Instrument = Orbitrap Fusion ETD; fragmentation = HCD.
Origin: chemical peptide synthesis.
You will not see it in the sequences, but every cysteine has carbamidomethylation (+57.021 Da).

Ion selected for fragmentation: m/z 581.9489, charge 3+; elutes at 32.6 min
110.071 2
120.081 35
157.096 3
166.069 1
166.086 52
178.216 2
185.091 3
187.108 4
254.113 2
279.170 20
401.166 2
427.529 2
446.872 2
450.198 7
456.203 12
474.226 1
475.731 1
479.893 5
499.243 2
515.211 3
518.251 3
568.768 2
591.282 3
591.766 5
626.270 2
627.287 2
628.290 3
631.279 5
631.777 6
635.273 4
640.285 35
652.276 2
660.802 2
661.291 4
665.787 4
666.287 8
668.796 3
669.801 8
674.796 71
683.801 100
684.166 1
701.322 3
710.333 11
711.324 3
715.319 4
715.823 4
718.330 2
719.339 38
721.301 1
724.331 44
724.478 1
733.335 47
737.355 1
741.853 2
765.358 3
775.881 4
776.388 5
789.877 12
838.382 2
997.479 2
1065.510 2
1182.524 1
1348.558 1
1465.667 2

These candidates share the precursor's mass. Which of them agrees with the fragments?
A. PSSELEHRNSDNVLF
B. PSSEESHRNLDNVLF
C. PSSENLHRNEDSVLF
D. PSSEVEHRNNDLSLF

Choose C, PSSENLHRNEDSVLF. The counts of b and y ions that match are 8 for A, 8 for B, 13 for C and 7 for D.

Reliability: very high, 99%
Marked peaks: 166.086 -> y1; 279.170 -> y2; 185.091 -> b2; 401.166 -> b4; 515.211 -> b5; 628.290 -> b6; 765.358 -> b7; 518.251 -> b9^2; 640.285 -> b11^2; 683.801 -> b12^2; 1465.667 -> b13; 733.335 -> b13^2; 789.877 -> b14^2; 254.113 -> b3-18; 631.279 -> b11-18^2; 631.777 -> b11-17^2; 674.796 -> b12-18^2; 724.331 -> b13-18^2; 157.096 -> a2; 737.355 -> a7; 187.108 -> int SV; 110.071 -> immonium H; 120.081 -> immonium F